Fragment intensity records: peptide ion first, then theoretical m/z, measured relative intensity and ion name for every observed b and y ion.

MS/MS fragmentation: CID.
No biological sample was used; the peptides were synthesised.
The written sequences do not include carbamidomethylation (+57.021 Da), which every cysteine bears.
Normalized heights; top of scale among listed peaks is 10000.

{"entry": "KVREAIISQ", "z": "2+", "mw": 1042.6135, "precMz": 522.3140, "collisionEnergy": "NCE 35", "mzs": [810.520,234.108,697.436,897.552,449.279,584.352,405.763,513.314,915.526,347.193,460.277,816.457,458.267,384.272,349.221,147.076,660.356,531.314,292.679,257.161,228.171], "intensities": [10000,4253,4084,2939,2484,2294,1783,1361,938,861,627,556,445,382,357,143,94,66,44,43,35], "ion": ["b7","y2","b6","b8","b8^2","b5","b7^2","b4","y8","y3","y4","y7","y8^2","b3","b6^2","y1","y6","y5","b5^2","b4^2","b2"]}

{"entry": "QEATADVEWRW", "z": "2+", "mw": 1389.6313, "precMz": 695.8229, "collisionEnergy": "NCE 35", "mzs": [676.320,547.278,890.416,593.778,775.389,961.453,361.198,1133.537,1062.500,616.257,844.368,258.108,531.754,329.146,567.272,1030.448,715.326,1186.549,430.193,501.230,205.097,481.230,1262.580,388.198], "intensities": [10000,6914,6826,5312,4290,3840,3745,2715,2064,1183,1068,927,870,773,709,571,488,436,425,368,361,136,77,15], "ion": ["y4","y3","y6","b10^2","y5","y7","y2","y9","y8","b6","b8","b2","y8^2","b3","y9^2","b9","b7","b10","b4","b5","y1","y7^2","y10","y5^2"]}

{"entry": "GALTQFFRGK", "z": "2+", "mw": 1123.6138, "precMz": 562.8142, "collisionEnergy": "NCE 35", "mzs": [654.372,782.431,498.785,883.478,442.243,507.304,343.198,360.235,921.494,996.562,765.393,489.761,534.303,242.150,978.516,204.134,471.256,391.719,618.325,461.251,327.690,1067.600], "intensities": [10000,7207,7041,5654,4998,4807,2319,2020,1901,1768,1724,1520,1436,1080,728,614,525,504,485,50,26,3], "ion": ["y5","y6","y8^2","y7","y7^2","y4","b4","y3","b8","y8","b7","b9^2","y9^2","b3","b9","y2","b5","y6^2","b6","b8^2","y5^2","y9"]}

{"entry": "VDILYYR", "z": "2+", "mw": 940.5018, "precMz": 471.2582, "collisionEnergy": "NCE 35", "mzs": [501.246,727.414,614.330,441.271,328.187,215.103,364.211,338.182,604.334,842.441,175.119,767.397,421.724], "intensities": [10000,8271,7563,3850,3613,3203,2255,1780,1047,1001,526,524,330], "ion": ["y3","y5","y4","b4","b3","b2","y5^2","y2","b5","y6","y1","b6","y6^2"]}

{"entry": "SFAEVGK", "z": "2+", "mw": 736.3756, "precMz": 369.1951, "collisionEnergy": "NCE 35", "mzs": [503.282,235.108,432.245,306.145,303.203,325.679,204.134,435.187,650.351,534.256,147.113,591.277,252.145], "intensities": [10000,3330,575,332,263,230,176,143,130,97,43,39,23], "ion": ["y5","b2","y4","b3","y3","y6^2","y2","b4","y6","b5","y1","b6","y5^2"]}

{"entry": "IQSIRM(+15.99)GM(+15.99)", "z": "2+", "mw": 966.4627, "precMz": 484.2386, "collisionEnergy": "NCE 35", "mzs": [726.327,242.150,427.697,526.211,639.295,329.182,598.367,370.110,802.424,166.053,745.403,854.386,442.266,223.075,363.667,373.205,299.687,320.151], "intensities": [10000,3350,1439,1256,933,482,417,325,316,312,174,170,165,129,104,22,8,7], "ion": ["y6","b2","y7^2","y4","y5","b3","b5","y3","b7","y1","b6","y7","b4","y2","y6^2","b6^2","b5^2","y5^2"]}

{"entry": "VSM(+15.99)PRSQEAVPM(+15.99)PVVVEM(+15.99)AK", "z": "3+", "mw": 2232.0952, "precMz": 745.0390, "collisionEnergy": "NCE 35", "mzs": [566.791,1101.536,1132.574,551.271,888.486,673.316,501.737,1002.467,616.325,674.329,820.910,444.747,692.365,593.296,870.445,771.376,721.842,518.264,494.228,1035.521,950.487,599.798,1044.002,1345.624,931.430,651.843,466.219,587.297,791.433,934.966,716.365,365.185,802.388,1024.005,294.152,1231.642,901.961,431.196,334.143,337.668,1067.521,396.220,1198.589,823.910,218.150,297.152], "intensities": [10000,4160,1694,1488,1090,611,533,286,260,232,186,159,151,127,119,107,105,105,100,95,78,71,65,57,55,48,47,44,40,39,39,34,29,25,24,17,17,17,15,11,11,8,7,6,4,4], "ion": ["y10^2","b10","y10","b10^2","y8","b12^2","b9^2","b9","y11^2","b6","b15^2","y8^2","y6","y5","b16^2","b14^2","b13^2","y9^2","y4","y9","y17^2","b11^2","b19^2","b12","b8","y12^2","b8^2","b5","y7","b17^2","y13^2","y3","b7","y18^2","b5^2","y11","y16^2","b4","b3","b6^2","y19^2","y7^2","b11","y15^2","y2","y5^2"]}

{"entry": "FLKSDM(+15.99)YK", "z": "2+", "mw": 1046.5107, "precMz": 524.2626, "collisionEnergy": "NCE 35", "mzs": [787.365,659.271,451.210,457.212,591.314,261.160,572.238,901.412,476.287,900.450,738.349,389.255,310.176,286.623,330.139,296.160,238.647], "intensities": [10000,9521,2791,2520,2230,1493,1042,922,506,485,349,347,334,35,17,12,2], "ion": ["y6","y5","b7^2","y3","b5","b2","y4","b7","b4","y7","b6","b3","y2","y4^2","y5^2","b5^2","b4^2"]}

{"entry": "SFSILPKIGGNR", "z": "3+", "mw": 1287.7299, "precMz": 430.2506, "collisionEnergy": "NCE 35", "mzs": [527.822,235.108,371.222,346.183,484.306,322.140,322.696,403.205,427.764,601.356,516.289,258.648,548.308,644.384,773.456,645.361,472.284,741.437,443.773,202.106,500.795,145.085,175.119,557.816,886.540,854.521], "intensities": [10000,1589,998,938,845,452,452,218,122,115,114,99,82,41,24,18,15,15,12,10,8,6,5,4,3,1], "ion": ["y10^2","b2","y7^2","y3","y9^2","b3","y6^2","y4","y8^2","y11^2","y5","y5^2","b5","y6","b7","b6","b9^2","y7","b8^2","y4^2","b10^2","y2^2","y1","b11^2","b8","y8"]}

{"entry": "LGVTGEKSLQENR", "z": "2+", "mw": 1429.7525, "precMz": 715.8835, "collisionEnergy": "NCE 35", "mzs": [746.379,581.297,874.474,659.341,659.347,1060.538,630.831,289.162,1142.605,685.388,546.263,1161.586,1003.517,772.420,557.293,530.773,885.504,418.204,1013.563,428.250,1256.648,371.229,437.741,270.181,507.285,1260.654,343.198,502.262,1317.676,443.256], "intensities": [10000,6807,5142,4565,4565,3372,2288,1932,1742,1682,1646,1613,1466,1093,1041,1010,718,603,588,441,341,311,276,250,143,121,87,80,68,39], "ion": ["y6","y10^2","y7","y12^2","y5","y9","y11^2","y2","b11","b7","y4","y10","y8","b8","b6","y9^2","b9","y3","b10","b5","b12","b4","y7^2","b3","b10^2","y11","b7^2","y8^2","y12","b9^2"]}

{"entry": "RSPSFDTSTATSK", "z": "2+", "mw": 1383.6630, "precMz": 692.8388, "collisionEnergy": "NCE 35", "mzs": [1050.485,1151.533,878.400,979.448,1238.565,335.193,571.272,507.277,234.145,791.368,576.270,1228.569,406.230,1141.537,810.384,575.294,594.309,396.188,619.786,957.452,525.746,428.225,244.140,490.228,1044.484,614.788,341.193,479.230,695.357,348.182,690.321], "intensities": [10000,8887,5967,5181,5142,4714,4233,4221,3728,3459,2974,2930,2810,2737,2214,2057,1819,1490,1125,1038,1036,858,759,657,398,331,159,149,117,106,39], "ion": ["b10","b11","b8","b9","b12","y3","y11^2","y5","y2","b7","b11^2","y12","y4","y11","y8","b5","y6","b7^2","b12^2","y9","b10^2","b4","b2","b9^2","y10","y12^2","b3","y9^2","y7","y7^2","b6"]}

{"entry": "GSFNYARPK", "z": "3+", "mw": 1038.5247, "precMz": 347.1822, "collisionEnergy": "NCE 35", "mzs": [448.243,374.709,145.061,447.217,491.759,317.687,471.304,236.156,147.113,400.267,406.172,244.166,634.367,292.129,398.690,200.637,569.235,748.410,796.374,640.273], "intensities": [10000,936,693,147,127,119,72,68,64,59,47,35,31,25,17,14,9,5,2,1], "ion": ["y7^2","y6^2","b2","b8^2","y8^2","y5^2","y4","y4^2","y1","y3","b4","y2","y5","b3","b7^2","y3^2","b5","y6","b7","b6"]}

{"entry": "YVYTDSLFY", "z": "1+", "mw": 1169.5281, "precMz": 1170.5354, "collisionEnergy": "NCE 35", "mzs": [989.461,842.393,908.404,642.277,729.309,745.340,1007.472,426.202,527.250,644.293,329.150,442.234], "intensities": [10000,4910,1246,1109,895,774,504,196,116,102,84,57], "ion": ["b8","b7","y7","b5","b6","y6","y8","b3","b4","y5","y2","y3"]}

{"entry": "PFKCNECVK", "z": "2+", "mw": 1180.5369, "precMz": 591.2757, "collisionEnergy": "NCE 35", "mzs": [809.328,542.749,937.423,469.215,1035.439,649.297,533.254,406.212,776.340,245.128,518.223,373.223,535.254,936.370,1084.491,647.297,246.181,405.168,388.673,468.689,267.131,324.152,325.152], "intensities": [10000,6523,6523,5654,2646,2134,1793,1716,1636,1519,1245,1212,1046,801,779,635,607,442,309,180,83,37,26], "ion": ["y6","y8^2","y7","y7^2","b8","y5","b4","y3","b6","b2","b8^2","b3","y4","b7","y8","b5","y2","y6^2","b6^2","b7^2","b4^2","b5^2","y5^2"]}